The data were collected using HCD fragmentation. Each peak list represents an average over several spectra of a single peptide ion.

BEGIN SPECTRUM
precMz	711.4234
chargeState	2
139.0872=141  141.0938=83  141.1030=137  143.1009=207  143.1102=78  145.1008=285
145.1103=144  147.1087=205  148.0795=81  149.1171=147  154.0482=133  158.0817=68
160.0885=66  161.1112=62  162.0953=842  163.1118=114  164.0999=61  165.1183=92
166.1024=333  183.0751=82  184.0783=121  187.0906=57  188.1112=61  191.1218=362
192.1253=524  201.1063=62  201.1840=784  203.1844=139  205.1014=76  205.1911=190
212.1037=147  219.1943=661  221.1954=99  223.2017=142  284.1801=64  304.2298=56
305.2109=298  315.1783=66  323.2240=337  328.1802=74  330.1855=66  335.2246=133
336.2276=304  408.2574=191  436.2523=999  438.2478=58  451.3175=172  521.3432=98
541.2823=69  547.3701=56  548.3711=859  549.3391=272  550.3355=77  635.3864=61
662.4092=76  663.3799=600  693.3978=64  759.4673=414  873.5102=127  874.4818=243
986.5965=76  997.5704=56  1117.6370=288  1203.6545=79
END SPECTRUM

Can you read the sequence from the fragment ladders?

The 2+ precursor ion, m/z 711.4234, has neutral mass 1420.832 Da.

y ladder, starting at 19.018 for water plus a proton, read from the C-terminus:
y1 451.3175: +432.2997 = K(+304.21)
y2 548.3711: +97.0536 = P
y3 662.4092: +114.0381 = N
y4 759.4673: +97.0581 = P
y5 873.5102: +114.0429 = N
y6 986.5965: +113.0863 = L/I
From the end of the y ladder to the whole peptide (MH+): 435.24 = M with the terminal +304.21

The b-ion series, read from the N-terminus, with a start of 1.007 (one proton):
b1 436.2523: +435.2450 = M with the terminal +304.21
b2 549.3391: +113.0868 = L/I
b3 663.3799: +114.0408 = N
b5 874.4818: +211.1019 = possibly N + P (order not shown)
From: last b ion; to: whole peptide (MH+ - H2O); difference: 529.35 = possibly K(+304.21) + P (order not shown)

(itraq8)-MINPNPK(itraq8) is the matched peptide, and its calculated mass is 1420.832 Da. These steps cannot tell L from I.

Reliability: firm
Annotated peaks: whole tag at 305.2109 | a1+ at 408.2574 | b1+ at 436.2523 | y1+ at 451.3175 | a2+ at 521.3432 | y2+ at 548.3711 | b2+ at 549.3391 | b2+ 13C at 550.3355 | a3+ at 635.3864 | y3+ at 662.4092 | b3+ at 663.3799 | y4+ at 759.4673 | y5+ at 873.5102 | b5+ at 874.4818 | y6+ at 986.5965